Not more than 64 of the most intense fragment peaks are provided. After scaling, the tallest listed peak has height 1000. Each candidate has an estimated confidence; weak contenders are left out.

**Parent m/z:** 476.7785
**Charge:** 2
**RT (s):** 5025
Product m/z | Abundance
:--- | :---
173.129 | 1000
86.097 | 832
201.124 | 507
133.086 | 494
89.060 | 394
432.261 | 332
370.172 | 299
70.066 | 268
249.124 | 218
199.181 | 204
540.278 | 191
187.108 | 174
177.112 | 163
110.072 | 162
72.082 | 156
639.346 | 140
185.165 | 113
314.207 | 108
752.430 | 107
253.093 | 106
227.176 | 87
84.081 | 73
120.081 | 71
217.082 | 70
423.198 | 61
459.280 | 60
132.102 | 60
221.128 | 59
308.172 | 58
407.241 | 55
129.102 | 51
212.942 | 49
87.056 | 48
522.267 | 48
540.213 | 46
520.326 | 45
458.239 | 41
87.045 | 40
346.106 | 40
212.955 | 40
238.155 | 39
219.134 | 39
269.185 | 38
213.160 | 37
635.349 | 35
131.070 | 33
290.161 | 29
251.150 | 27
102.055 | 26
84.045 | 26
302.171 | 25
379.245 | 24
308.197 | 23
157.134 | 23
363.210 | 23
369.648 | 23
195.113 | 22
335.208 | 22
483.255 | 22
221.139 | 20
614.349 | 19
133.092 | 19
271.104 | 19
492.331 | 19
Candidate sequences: {"SLLVGIHDV": 0.99}
Modified residues: none
Monoisotopic mass: 951.5389 Da
Precursor mass error: +3.7 ppm
Matched intensity: 56%
Bonds covered: 5 of 8
Neutral mass: 951.542 Da
Residues the ladder does not order: S1-L2, H7-V9
Peak annotations: V immonium (72.082), L/I immonium (86.097), H immonium (110.072), a2 (173.129), int. LV-CO (185.165), int. LL-CO (199.181), b2 (201.124), int. LV (213.160), int. LL (227.176), int. IH (251.150), int. HD (253.093), int. GIH (308.172), b3 (314.207), y3 (370.172), int. VGIH (407.241), int. GIHD (423.198), y4 (483.255), y5-H2O (522.267), y5 (540.278), y6 (639.346), y7 (752.430)

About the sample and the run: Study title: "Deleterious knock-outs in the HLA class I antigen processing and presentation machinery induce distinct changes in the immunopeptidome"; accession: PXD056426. Sample organism: Homo sapiens. Sample conditions: strain: HAP1; material: cultured cells; extract: HLA class I immunopeptides (W6/32 immunoprecipitation). Protease digestion: not performed. These are HCD spectra acquired on Q Exactive HF.